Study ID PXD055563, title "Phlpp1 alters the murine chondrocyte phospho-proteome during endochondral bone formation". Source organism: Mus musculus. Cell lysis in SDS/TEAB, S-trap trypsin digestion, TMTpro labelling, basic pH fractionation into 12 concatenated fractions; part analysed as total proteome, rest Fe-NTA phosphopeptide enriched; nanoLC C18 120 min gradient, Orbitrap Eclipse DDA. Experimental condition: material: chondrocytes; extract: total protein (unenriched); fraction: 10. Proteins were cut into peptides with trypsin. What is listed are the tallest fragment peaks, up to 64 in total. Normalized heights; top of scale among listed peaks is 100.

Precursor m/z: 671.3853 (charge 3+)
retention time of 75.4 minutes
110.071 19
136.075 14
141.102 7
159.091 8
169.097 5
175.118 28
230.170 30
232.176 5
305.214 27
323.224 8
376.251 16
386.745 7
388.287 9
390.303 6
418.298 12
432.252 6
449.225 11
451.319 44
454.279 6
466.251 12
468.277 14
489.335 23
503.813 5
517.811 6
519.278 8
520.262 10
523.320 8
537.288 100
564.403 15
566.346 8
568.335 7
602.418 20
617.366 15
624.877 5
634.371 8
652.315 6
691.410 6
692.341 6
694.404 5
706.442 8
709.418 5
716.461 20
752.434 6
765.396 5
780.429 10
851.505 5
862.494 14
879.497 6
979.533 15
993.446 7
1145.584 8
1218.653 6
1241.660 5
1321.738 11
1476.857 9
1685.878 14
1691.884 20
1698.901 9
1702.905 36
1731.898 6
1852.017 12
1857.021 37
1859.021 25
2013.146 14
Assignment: [TMTpro]-ALINM[Oxidation]SSLPAQDK[TMTpro]
Conf.: near certain, 99%
Molecular formula: C75[13C]14H152N18[15N]4O27S; Theoretical neutral mass: 2011.1269 Da; Bond coverage: 8 of 12; Residues the ladder does not order: M5-L8, P9-A10
Ions assigned: intact tag at 305.214 | b1 at 376.251 | y1 at 451.319 | b2 at 489.335 | y2 at 566.346 | b3 at 602.418 | y3 at 694.404 | b4 at 716.461 | y5 at 862.494